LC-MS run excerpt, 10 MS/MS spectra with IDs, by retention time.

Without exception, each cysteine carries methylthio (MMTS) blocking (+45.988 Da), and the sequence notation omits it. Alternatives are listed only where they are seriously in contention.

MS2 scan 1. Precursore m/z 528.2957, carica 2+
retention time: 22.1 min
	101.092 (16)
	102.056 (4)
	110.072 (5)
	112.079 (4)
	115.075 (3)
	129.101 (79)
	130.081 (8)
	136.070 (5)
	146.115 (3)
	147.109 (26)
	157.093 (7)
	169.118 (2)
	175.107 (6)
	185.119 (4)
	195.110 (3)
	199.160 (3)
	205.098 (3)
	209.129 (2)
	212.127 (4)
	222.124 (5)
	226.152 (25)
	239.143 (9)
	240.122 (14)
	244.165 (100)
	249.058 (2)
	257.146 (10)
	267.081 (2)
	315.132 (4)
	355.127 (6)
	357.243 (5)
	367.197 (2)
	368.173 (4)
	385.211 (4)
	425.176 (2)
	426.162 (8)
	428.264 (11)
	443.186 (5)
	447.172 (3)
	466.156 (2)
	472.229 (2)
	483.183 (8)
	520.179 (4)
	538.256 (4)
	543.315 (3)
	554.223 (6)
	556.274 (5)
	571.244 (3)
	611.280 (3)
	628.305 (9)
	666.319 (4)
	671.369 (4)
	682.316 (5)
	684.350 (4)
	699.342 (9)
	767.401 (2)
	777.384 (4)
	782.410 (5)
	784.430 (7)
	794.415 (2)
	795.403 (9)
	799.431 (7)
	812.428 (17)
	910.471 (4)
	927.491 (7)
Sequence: KQQQDALPK (near certain)
Error: -0.2 ppm; Cleavages seen: 7 of 8; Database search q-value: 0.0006
Assigned peaks:
y2: 244.17
y1-18: 129.10
b7: 812.43
b4^2: 257.15
b7-17: 795.40
b5: 628.31
b6: 699.34
y7: 799.43
a7: 784.43
y8: 927.49
b6-17: 682.32
internal-QQDA: 443.19
y7-17: 782.41
internal-QDA: 315.13
y8-17: 910.47
y6: 671.37
b5-17: 611.28
y5: 543.32
b7-18: 794.42

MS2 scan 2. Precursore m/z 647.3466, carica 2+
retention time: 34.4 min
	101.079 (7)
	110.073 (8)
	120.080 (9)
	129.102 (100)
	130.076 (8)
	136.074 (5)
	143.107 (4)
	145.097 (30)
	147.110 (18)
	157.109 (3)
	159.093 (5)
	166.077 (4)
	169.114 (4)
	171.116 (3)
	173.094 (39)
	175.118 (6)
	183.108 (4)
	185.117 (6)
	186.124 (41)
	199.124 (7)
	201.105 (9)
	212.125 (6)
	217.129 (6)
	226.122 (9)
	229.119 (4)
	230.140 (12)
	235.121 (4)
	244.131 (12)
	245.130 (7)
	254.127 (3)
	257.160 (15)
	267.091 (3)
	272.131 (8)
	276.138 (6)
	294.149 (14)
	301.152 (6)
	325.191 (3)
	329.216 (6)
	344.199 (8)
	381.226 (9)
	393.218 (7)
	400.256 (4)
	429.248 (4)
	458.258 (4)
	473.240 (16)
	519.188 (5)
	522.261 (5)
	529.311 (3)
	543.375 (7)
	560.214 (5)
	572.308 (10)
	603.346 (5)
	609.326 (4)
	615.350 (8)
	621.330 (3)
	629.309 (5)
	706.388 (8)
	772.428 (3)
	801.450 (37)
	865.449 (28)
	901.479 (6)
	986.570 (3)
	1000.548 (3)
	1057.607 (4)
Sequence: TAAGKPFVEVM[Oxidation]K (near certain)
Error: -0.9 ppm; Cleavages seen: 8 of 11; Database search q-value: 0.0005
Assigned peaks:
y1-18: 129.10
b2: 173.09
y7-64: 801.45
a2: 145.10
y7: 865.45
internal-PFVE: 473.24
internal-AGK: 257.16
y2: 294.15
b3: 244.13
internal-PFVEV: 572.31
b3-18: 226.12
imm F: 120.08
precursor-64^2: 615.35
internal-PFV: 344.20
y3: 393.22
b9: 901.48
y2-18: 276.14
y3-64: 329.22
b4: 301.15
y4: 522.26
y10-64: 1057.61
b5: 429.25
b10: 1000.55
b8: 772.43
y9-64: 986.57
y5: 621.33

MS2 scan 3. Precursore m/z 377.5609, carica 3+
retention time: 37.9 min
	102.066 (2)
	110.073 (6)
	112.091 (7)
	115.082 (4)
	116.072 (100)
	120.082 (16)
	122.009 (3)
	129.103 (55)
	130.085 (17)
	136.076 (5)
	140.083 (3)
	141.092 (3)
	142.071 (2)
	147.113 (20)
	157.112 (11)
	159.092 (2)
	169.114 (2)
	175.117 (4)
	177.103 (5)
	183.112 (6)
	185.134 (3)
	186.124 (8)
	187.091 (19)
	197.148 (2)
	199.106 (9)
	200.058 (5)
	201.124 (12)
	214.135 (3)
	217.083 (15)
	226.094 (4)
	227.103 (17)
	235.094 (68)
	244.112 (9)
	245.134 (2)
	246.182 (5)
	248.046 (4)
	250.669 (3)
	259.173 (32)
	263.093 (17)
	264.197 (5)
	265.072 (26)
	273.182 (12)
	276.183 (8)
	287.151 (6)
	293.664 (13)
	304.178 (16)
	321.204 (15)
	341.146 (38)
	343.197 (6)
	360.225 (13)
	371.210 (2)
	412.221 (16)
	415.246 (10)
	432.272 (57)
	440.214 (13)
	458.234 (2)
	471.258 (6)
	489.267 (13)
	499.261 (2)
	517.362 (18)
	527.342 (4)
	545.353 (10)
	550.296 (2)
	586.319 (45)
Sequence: RFKLPENVK (very likely)
Error: +0.1 ppm; Cleavages seen: 7 of 8
Assigned peaks:
b3: 432.27
y1-18: 129.10
y5: 586.32
internal-PEN: 341.15
y1: 147.11
a4: 517.36
y1-17: 130.09
imm F: 120.08
b2: 304.18
y4: 489.27
y5^2: 293.66
y3: 360.23
internal-PENV: 440.21
b4^2: 273.18
b3-17: 415.25
b4: 545.35
a2: 276.18
y4-18: 471.26
b2-17: 287.15
y3-17: 343.20
y2: 246.18
b4-18: 527.34
y2-17^2: 115.08
y4^2: 245.13

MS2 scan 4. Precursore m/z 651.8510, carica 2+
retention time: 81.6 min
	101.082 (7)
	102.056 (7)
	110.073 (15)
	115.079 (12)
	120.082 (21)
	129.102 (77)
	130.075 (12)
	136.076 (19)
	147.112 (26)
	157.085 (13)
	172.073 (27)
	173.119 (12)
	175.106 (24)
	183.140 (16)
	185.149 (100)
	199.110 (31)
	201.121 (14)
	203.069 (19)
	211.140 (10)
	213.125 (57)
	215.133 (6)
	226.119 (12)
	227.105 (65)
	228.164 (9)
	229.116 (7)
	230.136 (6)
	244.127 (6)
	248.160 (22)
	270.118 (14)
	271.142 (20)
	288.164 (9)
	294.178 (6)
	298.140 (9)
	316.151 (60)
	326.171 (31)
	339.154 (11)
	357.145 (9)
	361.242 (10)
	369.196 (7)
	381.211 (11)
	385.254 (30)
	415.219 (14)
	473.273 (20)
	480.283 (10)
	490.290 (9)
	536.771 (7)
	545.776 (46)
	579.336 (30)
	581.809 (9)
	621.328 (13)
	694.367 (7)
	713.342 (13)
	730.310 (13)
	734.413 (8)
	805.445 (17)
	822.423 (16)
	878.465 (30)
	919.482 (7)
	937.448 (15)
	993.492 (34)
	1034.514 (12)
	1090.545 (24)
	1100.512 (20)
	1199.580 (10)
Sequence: VLPDGSLMEITK (near certain)
Error: -2.0 ppm; Cleavages seen: 9 of 11; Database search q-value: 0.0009
Assigned peaks:
y1-18: 129.10
y10^2: 545.78
y9: 993.49
y8: 878.47
y1: 147.11
y10: 1090.55
y2: 248.16
y5: 621.33
y3: 361.24
y4: 490.29
y6: 734.41
y10-18^2: 536.77
imm E: 102.06

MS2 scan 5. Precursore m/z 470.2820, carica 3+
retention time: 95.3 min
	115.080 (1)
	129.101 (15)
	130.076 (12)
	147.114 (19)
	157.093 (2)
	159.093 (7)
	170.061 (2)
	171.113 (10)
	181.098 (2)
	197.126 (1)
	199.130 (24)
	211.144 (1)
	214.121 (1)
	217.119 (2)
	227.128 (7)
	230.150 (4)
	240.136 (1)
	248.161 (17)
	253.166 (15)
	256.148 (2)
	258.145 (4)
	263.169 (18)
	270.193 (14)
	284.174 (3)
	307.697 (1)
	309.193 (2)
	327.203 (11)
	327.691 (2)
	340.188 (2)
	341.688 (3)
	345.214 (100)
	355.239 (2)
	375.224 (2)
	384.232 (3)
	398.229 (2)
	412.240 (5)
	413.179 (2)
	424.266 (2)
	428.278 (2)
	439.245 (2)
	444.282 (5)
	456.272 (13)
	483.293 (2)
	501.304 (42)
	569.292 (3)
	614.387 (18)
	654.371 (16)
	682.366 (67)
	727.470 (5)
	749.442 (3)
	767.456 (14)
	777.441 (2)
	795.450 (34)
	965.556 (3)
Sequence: LRWPELIGVPTK (near certain)
Error: +0.2 ppm; Cleavages seen: 9 of 11; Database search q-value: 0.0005
Assigned peaks:
y3: 345.21
b5: 682.37
y5: 501.30
b6: 795.45
y1: 147.11
y6: 614.39
y2: 248.16
a5: 654.37
b2-17: 253.17
y1-18: 129.10
a6: 767.46
b2: 270.19
b3: 456.27
y3-18: 327.20
internal-IG: 171.11
imm W: 159.09
y4: 444.28
y7: 727.47
y2-18: 230.15
b8: 965.56
b5^2: 341.69
a3: 428.28
b6-18: 777.44
b6^2: 398.23
b3-17: 439.25
y5-18: 483.29
internal-WPE: 413.18
internal-PEL: 340.19
y6^2: 307.70

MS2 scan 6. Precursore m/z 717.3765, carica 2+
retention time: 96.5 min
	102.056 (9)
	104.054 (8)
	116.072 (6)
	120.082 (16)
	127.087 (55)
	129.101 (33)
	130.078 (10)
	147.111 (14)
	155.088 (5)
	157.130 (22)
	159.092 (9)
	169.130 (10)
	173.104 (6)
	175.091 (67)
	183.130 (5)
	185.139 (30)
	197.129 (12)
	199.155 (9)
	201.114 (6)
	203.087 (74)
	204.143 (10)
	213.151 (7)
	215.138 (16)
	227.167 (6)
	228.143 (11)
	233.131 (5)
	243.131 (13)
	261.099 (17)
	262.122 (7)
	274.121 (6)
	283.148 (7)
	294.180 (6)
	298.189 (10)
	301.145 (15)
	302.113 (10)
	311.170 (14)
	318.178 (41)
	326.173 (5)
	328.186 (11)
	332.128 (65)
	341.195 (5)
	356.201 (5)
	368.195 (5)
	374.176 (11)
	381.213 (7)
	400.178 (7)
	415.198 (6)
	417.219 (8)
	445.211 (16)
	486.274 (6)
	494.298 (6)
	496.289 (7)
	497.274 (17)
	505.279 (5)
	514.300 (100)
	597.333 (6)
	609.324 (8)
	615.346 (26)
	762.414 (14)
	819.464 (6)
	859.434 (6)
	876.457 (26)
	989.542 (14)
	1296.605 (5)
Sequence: AMELLNFTPVNGK (near certain)
Error: +0.0 ppm; Cleavages seen: 9 of 12; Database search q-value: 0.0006
Assigned peaks:
y5: 514.30
b2: 203.09
a2: 175.09
b3: 332.13
y3: 318.18
y1-18: 129.10
y6: 615.35
y8: 876.46
y5-17: 497.27
b4: 445.21
imm F: 120.08
y9: 989.54
y1: 147.11
internal-PVN: 311.17
y7: 762.41
internal-PV: 197.13
internal-MEL: 374.18
imm E: 102.06
a4: 417.22
imm M: 104.05
y8-17: 859.43
y9-18^2: 486.27
y6-18: 597.33
internal-PVNG: 368.20

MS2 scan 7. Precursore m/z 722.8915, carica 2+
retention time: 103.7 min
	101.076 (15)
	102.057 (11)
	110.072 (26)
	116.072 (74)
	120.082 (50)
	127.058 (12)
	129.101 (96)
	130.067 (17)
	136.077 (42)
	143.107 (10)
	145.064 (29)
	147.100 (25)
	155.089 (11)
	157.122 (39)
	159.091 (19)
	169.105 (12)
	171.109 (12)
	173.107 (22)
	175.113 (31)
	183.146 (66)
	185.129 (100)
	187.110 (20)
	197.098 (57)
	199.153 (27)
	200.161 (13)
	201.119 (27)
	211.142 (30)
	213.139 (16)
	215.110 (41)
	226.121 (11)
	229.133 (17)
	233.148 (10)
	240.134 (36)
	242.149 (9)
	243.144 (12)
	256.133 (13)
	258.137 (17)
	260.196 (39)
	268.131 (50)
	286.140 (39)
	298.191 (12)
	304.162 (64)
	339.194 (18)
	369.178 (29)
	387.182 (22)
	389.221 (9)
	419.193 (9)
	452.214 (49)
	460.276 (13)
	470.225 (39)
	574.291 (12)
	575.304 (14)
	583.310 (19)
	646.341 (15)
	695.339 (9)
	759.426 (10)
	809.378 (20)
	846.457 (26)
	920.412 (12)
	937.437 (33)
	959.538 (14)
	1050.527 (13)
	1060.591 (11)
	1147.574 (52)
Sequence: LALPIQNYLDER (near certain)
Error: -2.6 ppm; Cleavages seen: 8 of 11; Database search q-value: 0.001
Assigned peaks:
b2: 185.13
y2: 304.16
y9: 1147.57
imm Y: 136.08
y7: 937.44
y6: 809.38
y8: 1050.53
y9^2: 574.29
y7-17: 920.41
imm E: 102.06
y3: 419.19
y5: 695.34

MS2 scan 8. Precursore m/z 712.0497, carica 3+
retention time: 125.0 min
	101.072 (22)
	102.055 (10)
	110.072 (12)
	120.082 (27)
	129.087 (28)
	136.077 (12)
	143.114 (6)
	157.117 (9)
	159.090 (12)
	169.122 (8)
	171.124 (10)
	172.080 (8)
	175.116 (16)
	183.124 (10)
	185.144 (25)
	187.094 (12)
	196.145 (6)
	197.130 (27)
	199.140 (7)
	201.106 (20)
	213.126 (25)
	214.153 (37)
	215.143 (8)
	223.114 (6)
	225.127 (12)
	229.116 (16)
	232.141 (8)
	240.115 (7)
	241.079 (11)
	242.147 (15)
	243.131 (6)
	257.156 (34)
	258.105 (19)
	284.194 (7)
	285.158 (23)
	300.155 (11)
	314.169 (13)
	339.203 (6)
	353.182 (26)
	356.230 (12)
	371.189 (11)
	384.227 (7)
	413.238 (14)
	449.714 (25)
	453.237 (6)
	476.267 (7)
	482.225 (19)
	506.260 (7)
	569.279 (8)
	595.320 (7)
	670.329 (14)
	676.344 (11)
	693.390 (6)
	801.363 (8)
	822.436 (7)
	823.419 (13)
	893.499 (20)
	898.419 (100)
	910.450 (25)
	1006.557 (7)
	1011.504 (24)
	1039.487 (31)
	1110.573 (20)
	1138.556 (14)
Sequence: QIQELVEAIVLPMTHQER (very likely)
Error: +1.0 ppm; Cleavages seen: 8 of 17; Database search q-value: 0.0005
Assigned peaks:
y7: 898.42
a2: 214.15
b3-17: 353.18
y7^2: 449.71
y8: 1011.50
a1: 101.07
y9: 1110.57
b4-17: 482.23
y1: 175.12
b2: 242.15
y5: 670.33
internal-LVEA: 413.24
b7-17: 823.42
internal-EAI: 314.17
imm H: 110.07
b2-17: 225.13
internal-VEA: 300.16
imm E: 102.06
y6: 801.36
y4: 569.28
y8^2: 506.26
b9-18: 1006.56
b7-18: 822.44
b6-18: 693.39

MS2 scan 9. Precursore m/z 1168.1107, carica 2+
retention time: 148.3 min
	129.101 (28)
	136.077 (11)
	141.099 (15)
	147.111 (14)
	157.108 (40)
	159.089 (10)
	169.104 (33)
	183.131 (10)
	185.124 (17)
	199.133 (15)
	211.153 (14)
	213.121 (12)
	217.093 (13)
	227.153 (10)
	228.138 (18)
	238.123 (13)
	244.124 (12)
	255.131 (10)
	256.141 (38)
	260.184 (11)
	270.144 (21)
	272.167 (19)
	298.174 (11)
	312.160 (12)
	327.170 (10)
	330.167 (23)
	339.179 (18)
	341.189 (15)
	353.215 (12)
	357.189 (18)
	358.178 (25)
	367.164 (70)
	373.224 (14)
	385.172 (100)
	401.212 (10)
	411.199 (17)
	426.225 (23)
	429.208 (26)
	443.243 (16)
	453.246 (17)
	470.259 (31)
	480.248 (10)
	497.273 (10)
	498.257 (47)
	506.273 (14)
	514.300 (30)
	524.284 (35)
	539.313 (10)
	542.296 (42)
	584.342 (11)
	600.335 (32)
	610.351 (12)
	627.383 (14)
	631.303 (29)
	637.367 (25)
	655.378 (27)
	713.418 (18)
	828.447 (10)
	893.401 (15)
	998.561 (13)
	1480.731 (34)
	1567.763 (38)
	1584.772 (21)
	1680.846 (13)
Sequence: AIGGSGVLISPLTYIFDEETPR (very likely)
Error: -1.7 ppm; Cleavages seen: 7 of 21; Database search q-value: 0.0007
Assigned peaks:
b7: 542.30
y1-18: 157.11
y13: 1567.76
b7-18: 524.28
y12: 1480.73
a7: 514.30
y5: 631.30
b8: 655.38
b8-18: 637.37
y7: 893.40
y3: 373.22
a8: 627.38
y14: 1680.85
imm Y: 136.08
internal-ISP: 298.17

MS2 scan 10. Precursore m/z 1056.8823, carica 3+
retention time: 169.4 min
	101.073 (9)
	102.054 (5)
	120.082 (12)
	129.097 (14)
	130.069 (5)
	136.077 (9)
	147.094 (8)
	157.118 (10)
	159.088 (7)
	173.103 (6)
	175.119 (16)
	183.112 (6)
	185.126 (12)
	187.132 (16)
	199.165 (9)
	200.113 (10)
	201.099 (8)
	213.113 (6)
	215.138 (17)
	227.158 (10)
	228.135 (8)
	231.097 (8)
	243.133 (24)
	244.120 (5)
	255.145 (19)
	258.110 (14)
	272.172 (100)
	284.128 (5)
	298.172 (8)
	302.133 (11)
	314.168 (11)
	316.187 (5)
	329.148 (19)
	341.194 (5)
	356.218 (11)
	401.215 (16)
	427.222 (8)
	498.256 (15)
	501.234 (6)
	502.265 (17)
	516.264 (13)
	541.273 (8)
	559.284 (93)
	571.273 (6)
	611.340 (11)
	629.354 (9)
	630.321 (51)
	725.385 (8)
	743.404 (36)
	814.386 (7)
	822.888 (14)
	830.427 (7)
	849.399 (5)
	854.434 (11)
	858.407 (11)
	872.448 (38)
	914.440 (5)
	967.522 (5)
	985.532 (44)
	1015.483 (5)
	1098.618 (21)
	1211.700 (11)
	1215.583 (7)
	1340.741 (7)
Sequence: TLTEALNSGQEATAQEALELLIELAGTEPR (near certain)
Error: +1.7 ppm; Cleavages seen: 17 of 29; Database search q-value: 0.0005
Assigned peaks:
y2: 272.17
y5: 559.28
y6: 630.32
y9: 985.53
y8: 872.45
internal-LE: 243.13
y10: 1098.62
y2-17: 255.15
internal-QEA: 329.15
b2: 215.14
y4: 502.27
y3: 401.22
y1: 175.12
b5-18: 498.26
internal-QE: 258.11
b5: 516.26
b6-18: 611.34
internal-LEL: 356.22
y11: 1211.70
y8-18: 854.43
internal-TEA: 302.13
b6: 629.35
b7-18: 725.39
internal-LN: 228.14
y5-18: 541.27
internal-TE: 231.10
b4-18: 427.22
b3-18: 298.17
y12: 1340.74
b8: 830.43
b12: 1215.58
y9-18: 967.52
b3: 316.19
imm E: 102.05

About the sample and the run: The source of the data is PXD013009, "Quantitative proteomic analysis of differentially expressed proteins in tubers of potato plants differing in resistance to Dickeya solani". Sample from Solanum tuberosum. The study compares tuber proteomes of potato cultivars and diploid Solanum hybrid clones that are highly resistant or susceptible to the soft-rot bacterium Dickeya solani. Tubers were wounded and inoculated with bacteria, mock-inoculated with water, or left intact, and sampled 8 hours later for label-free proteomics. Sample details: material: tuber tissue. The proteins underwent trypsin digestion. Spectrometer: Q Exactive.